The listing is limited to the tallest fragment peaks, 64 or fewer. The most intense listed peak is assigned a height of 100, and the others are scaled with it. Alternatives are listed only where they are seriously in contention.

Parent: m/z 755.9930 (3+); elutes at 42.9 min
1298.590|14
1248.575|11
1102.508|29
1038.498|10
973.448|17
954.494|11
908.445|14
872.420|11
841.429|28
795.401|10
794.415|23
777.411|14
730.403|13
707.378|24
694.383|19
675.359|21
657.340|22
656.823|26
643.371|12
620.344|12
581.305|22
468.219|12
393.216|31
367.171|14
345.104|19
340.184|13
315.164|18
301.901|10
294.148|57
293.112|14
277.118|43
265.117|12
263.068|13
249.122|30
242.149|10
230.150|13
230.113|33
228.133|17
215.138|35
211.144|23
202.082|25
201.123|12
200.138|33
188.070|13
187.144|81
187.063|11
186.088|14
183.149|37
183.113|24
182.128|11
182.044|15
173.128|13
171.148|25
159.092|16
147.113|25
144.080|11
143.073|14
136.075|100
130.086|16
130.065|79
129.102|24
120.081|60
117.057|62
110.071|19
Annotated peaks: y1 147.113; y2 294.148; y3 393.216; y5 620.344; y6 707.378; y8 908.445; b2 277.118; y1-H2O 129.102; y1-NH3 130.086; y2-CH4SO 230.150; a2 249.122; int. NSL 315.164; int. DGN[+0.9840]G 345.104; imm. F 120.081; imm. Y 136.075
Hits:
1) FEMNSLYEDGN[+0.9840]GNSSNLVM[+15.9949]K (55%)
2) FEMN[+0.9840]SLYEDGNGNSSNLVM[+15.9949]K (20%)
Precursor neutral mass: 2264.957 Da

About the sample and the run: The protease used was trypsin. Setup: Q Exactive, HCD.